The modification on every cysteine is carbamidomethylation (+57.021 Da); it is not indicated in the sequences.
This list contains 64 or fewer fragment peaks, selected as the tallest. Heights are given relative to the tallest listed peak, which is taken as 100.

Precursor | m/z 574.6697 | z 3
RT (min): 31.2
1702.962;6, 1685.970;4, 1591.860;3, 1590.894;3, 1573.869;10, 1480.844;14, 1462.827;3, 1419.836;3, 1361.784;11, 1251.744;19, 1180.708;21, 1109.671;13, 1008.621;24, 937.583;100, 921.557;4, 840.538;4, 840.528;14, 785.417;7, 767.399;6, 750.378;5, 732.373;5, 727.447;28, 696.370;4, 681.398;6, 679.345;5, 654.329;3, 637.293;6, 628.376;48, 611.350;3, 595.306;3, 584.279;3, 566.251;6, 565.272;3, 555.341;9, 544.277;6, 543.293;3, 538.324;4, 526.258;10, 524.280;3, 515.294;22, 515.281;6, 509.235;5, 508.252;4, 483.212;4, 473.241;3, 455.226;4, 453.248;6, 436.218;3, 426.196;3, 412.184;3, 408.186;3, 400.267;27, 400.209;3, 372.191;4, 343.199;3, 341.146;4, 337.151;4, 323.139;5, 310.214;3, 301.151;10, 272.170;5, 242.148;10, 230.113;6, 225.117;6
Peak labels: {"272.17": "y(2)", "400.27": "y(3)", "515.29": "y(4)", "628.38": "y(5)", "727.45": "y(6)", "840.53": "y(7)", "937.58": "y(8)", "1008.62": "y(9)", "1109.67": "y(10)", "555.34": "y(10)++", "1180.71": "y(11)", "1251.74": "y(12)", "1480.84": "y(14)", "242.15": "b(2)", "343.20": "b(3)", "785.42": "b(8)", "611.35": "y(5)-NH3", "1361.78": "y(13)-H2O", "681.40": "y(13)-H2O++", "1462.83": "y(14)-H2O", "1590.89": "y(15)-H2O", "1591.86": "y(15)-NH3", "453.25": "b(4)-H2O", "524.28": "b(5)-H2O", "696.37": "b(7)-H2O", "767.40": "b(8)-H2O", "230.11": "int QT", "301.15": "int TQA", "310.21": "int PLV", "372.19": "int TQAA", "538.32": "int PLVLD"}
Ranking:
* LQTQAATAPLVLDKPR	confident
PTMs: none
Elemental formula: C76H132N22O23
Calculated mass: 1720.9836 Da
Backbone bonds with an ion: 13 of 15
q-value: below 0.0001

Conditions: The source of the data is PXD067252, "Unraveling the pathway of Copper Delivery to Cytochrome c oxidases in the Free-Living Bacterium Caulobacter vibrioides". In terms of species, the sample is from Caulobacter vibrioides NA1000. Recorded for this sample: strain: NA1000; material: whole cells. The protease here was trypsin. Mass spectrometer used: timsTOF Pro.